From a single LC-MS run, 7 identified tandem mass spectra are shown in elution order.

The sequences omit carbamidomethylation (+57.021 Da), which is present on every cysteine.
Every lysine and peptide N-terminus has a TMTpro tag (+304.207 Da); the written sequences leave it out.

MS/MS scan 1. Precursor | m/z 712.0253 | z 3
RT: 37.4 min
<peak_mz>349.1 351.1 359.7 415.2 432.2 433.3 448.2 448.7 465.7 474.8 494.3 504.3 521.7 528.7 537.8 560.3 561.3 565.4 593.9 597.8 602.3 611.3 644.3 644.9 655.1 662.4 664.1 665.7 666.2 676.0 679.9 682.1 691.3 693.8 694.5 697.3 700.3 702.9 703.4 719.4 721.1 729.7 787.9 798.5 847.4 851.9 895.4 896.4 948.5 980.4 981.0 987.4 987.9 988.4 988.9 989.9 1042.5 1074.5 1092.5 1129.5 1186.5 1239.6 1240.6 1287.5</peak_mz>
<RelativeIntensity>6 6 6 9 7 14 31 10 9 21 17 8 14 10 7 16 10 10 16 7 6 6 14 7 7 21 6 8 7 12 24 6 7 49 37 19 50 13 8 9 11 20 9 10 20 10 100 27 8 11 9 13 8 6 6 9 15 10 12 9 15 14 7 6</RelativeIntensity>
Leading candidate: QAGTGQTGSFPTHQQER 99%
Chemical formula: C83[13C]7H141N27[15N]2O31
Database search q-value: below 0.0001
Protein's organism: Streptomyces formicae
Observed mass: 2133.054 Da
Stretches of unproven order: G3-T4, Q15-E16
Peak annotations: 349.1 [y5^2]; 415.2 [y3-17]; 432.2 [y3]; 433.3 [b1]; 448.2 [y7^2]; 494.3 [b8-18^2]; 504.3 [b2]; 521.7 [y8^2]; 537.8 [b9-18^2]; 560.3 [y4]; 565.4 [y9^2]; 593.9 [y10^2]; 611.3 [b10-18^2]; 644.3 [y11^2 or b4-18]; 662.4 [b4]; 697.3 [y5]; 719.4 [b5]; 798.5 [y6]; 847.4 [b6]; 851.9 [b14^2 or y16^2]; 895.4 [y7]; 896.4 [y7 iso1]; 948.5 [b7]; 980.4 [b16^2]; 1042.5 [y8]; 1074.5 [b9-18]; 1092.5 [b9]; 1129.5 [y9]; 1186.5 [y10]; 1239.6 [b10]; 1240.6 [b10 iso1]; 1287.5 [y11]

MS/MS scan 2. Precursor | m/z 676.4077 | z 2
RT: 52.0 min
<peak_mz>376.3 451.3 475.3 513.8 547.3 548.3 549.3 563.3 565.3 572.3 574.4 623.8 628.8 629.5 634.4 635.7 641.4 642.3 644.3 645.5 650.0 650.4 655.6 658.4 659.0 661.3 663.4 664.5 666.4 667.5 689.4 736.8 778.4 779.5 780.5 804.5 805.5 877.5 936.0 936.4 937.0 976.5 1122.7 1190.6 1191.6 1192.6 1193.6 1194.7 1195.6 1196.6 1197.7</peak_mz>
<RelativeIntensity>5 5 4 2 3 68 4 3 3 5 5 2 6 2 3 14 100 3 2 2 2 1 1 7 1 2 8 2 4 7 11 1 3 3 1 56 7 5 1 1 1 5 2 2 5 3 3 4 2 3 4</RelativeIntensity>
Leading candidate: AVVDDPK 99%
Chemical formula: C48[13C]14H104N10[15N]4O18
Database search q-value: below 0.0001
Protein's organism: Streptomyces formicae
Observed mass: 1350.801 Da
Stretches of unproven order: none
Peak annotations: 376.3 [b1]; 451.3 [y1]; 475.3 [b2]; 548.3 [y2]; 549.3 [y2 iso1]; 574.4 [b3]; 663.4 [y3]; 664.5 [y3 iso1]; 667.5 [prec-18^2]; 689.4 [b4]; 778.4 [y4]; 804.5 [b5]; 805.5 [b5 iso1]; 877.5 [y5]; 976.5 [y6]

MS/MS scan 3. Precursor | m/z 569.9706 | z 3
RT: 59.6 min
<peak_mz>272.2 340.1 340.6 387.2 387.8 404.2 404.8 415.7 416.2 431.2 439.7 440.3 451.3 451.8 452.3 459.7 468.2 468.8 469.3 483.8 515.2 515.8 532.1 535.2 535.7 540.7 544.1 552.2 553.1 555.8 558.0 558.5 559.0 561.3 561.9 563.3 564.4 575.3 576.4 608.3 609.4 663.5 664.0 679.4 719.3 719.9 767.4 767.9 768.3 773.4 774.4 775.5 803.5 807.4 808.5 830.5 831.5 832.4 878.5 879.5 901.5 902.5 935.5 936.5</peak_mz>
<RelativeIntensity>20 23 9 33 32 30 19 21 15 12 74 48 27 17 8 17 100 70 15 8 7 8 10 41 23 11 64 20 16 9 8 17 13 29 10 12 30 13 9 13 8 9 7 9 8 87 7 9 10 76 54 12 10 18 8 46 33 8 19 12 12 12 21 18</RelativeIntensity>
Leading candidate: TSDAQAGPTPFGVR 90%
Chemical formula: C68[13C]7H119N19[15N]2O24
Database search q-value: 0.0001
Protein's organism: Streptomyces formicae
Observed mass: 1706.890 Da
Stretches of unproven order: T1-A4, P8-T9, P10-V13
Peak annotations: 387.2 [y7^2]; 415.7 [y8^2]; 451.3 [y9^2]; 468.2 [b7^2]; 515.2 [y10^2]; 575.3 [y5]; 608.3 [b3 or y12^2]; 679.4 [b4]; 767.4 [b13^2]; 773.4 [y7]; 807.4 [b5]; 808.5 [b5 iso1]; 830.5 [y8]; 878.5 [b6]; 879.5 [b6 iso1]; 901.5 [y9]; 935.5 [b7]

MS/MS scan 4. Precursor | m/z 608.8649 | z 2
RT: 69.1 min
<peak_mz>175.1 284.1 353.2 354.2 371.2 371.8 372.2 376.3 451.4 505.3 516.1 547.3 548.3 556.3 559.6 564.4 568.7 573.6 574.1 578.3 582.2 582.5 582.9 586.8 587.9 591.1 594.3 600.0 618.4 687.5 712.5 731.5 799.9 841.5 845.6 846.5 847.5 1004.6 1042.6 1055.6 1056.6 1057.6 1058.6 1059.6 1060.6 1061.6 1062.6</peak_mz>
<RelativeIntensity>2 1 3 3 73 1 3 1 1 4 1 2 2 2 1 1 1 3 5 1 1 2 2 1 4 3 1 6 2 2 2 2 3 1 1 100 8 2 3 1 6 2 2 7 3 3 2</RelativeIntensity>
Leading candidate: AELLDPVR 99%
Chemical formula: C48[13C]7H94N12[15N]2O16
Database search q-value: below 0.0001
Protein's organism: Streptomyces formicae
Observed mass: 1215.715 Da
Stretches of unproven order: A1-E2, P6-V7
Peak annotations: 353.2 [y3-18]; 371.2 [y3]; 505.3 [b2]; 600.0 [prec-18^2]; 618.4 [b3]; 712.5 [y6]; 731.5 [b4]; 846.5 [b5]; 847.5 [b5 iso1]; 1042.6 [b7]

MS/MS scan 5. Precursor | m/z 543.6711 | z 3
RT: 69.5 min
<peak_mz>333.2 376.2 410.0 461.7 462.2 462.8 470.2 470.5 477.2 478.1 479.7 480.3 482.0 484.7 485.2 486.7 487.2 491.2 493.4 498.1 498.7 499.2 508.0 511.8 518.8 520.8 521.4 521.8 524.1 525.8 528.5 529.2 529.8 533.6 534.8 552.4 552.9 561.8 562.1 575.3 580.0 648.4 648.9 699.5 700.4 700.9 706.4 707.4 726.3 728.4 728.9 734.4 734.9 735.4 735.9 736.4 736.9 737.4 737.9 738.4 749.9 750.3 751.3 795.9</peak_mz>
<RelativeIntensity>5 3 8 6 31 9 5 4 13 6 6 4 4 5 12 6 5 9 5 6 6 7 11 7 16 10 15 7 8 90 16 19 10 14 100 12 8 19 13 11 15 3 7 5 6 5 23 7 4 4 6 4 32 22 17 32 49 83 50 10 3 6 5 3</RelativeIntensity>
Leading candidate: AKDLIFTGR 90%
Chemical formula: C62[13C]14H127N15[15N]4O19
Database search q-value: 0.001
Observed mass: 1627.991 Da
Stretches of unproven order: K2-D3, T7-R9
Peak annotations: 333.2 [y3]; 376.2 [b1]; 462.2 [b3^2]; 480.3 [y4]; 518.8 [b4^2]; 575.3 [b5^2 or y5-18]; 706.4 [y6]; 707.4 [y6 iso1]

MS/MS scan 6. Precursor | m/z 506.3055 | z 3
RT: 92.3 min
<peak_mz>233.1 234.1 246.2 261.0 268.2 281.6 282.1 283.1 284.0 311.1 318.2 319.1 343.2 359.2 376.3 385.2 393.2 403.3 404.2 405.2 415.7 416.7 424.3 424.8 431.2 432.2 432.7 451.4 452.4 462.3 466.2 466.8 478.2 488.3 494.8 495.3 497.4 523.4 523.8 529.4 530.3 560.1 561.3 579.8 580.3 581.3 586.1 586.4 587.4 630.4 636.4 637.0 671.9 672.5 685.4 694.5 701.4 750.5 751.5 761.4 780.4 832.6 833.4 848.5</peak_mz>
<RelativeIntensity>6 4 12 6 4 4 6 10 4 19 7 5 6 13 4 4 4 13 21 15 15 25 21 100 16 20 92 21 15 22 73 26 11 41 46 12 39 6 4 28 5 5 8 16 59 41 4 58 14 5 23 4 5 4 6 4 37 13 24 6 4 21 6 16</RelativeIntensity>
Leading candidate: LDLDAVGGILAR 90%
Chemical formula: C61[13C]7H118N16[15N]2O20
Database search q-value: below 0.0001
Protein's organism: Streptomyces formicae
Observed mass: 1515.895 Da
Stretches of unproven order: L1-D4
Peak annotations: 246.2 [y2]; 343.2 [y7^2]; 359.2 [y3]; 466.2 [b6^2]; 494.8 [b7^2]; 523.4 [b8^2]; 529.4 [y5]; 530.3 [y5 iso1]; 580.3 [b9^2]; 586.4 [y6]; 587.4 [y6 iso1]; 636.4 [b10^2]; 671.9 [b11^2]; 685.4 [y7]; 761.4 [b4]; 832.6 [b5]; 833.4 [b5 iso1]

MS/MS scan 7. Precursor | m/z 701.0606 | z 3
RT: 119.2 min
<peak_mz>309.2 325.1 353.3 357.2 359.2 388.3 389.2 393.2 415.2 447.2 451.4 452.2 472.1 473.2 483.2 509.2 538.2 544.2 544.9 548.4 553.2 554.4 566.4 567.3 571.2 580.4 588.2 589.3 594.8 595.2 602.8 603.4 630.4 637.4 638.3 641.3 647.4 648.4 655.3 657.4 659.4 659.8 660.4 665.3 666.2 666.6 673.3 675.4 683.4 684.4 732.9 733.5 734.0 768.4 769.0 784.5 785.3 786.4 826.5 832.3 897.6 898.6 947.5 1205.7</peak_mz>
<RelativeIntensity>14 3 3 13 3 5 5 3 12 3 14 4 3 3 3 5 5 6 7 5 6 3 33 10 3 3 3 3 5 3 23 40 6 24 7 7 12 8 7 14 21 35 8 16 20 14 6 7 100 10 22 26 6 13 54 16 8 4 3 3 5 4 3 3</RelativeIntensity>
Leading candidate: EVDLDASAVLFADK 90%
Chemical formula: C82[13C]14H155N17[15N]4O30
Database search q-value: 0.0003
Protein's organism: Streptomyces formicae
Observed mass: 2100.160 Da
Stretches of unproven order: E1-A6, S7-V9
Peak annotations: 451.4 [y1]; 452.2 [y1 iso1]; 548.4 [y2-18]; 566.4 [y2]; 567.3 [y2 iso1]; 602.8 [b9^2]; 630.4 [b3-18]; 637.4 [y3]; 638.3 [y3 iso1]; 659.8 [b10^2]; 732.9 [b11^2]; 768.4 [b12^2]; 784.5 [y4]; 785.3 [y4 iso1]; 897.6 [y5]; 947.5 [b6]

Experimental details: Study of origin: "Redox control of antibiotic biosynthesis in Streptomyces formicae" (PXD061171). The biological material was derived from Streptomyces formicae. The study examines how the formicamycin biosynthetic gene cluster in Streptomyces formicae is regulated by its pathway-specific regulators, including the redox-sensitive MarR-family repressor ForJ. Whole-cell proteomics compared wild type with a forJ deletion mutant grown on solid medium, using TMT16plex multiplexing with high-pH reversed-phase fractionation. Recorded for this sample: material: whole-cell biomass; medium: SFM agar; time: 5 days growth. The digestion used trypsin. Precursors were fragmented using CID; instrument: Orbitrap Eclipse. The fragment scans are low resolution (about ±0.5 m/z).